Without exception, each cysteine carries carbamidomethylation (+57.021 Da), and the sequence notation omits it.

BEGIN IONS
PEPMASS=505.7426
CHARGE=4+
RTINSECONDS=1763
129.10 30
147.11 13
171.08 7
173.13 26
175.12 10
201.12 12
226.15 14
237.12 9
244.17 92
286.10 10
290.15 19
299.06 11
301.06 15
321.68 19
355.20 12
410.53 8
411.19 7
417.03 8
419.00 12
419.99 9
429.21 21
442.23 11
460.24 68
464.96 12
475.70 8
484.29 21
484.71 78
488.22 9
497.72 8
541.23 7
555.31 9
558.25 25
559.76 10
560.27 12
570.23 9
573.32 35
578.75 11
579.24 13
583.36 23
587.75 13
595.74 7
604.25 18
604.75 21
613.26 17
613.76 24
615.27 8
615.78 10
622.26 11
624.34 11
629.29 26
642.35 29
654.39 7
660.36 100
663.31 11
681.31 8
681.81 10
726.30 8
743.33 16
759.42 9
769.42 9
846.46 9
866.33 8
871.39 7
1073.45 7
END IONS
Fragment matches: y1 147.11, y2 244.17, y4 460.24, y5 573.32, y6 660.36, y7 759.42, y8 846.46, b4 429.21, b5 558.25, b6 629.29, b7 743.33, b8 871.39, b10 1073.45, b11(2+) 587.75, y1-H2O 129.10, y2-H2O 226.15, y3-H2O 355.20, y4-H2O 442.23, y5-H2O 555.31, y6-H2O 642.35, y6-H2O(2+) 321.68, b4-H2O 411.19, b5-NH3 541.23, b7-NH3 726.30, b11-H2O(2+) 578.75, b11-NH3(2+) 579.24, b12-H2O(2+) 622.26, internal SL-CO 173.13, internal SL 201.12
Top hit: KANDEANQSDTSVSLSEPK
Certainty: near certain, 99%
PTMs: none | Formula: C81H134N24O36 | Backbone bonds with an ion: 13 of 18 | Measured neutral mass: 2018.941 Da

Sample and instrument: The biological source of the sample is Homo sapiens. Digestion enzyme: trypsin. Fragmentation used: HCD.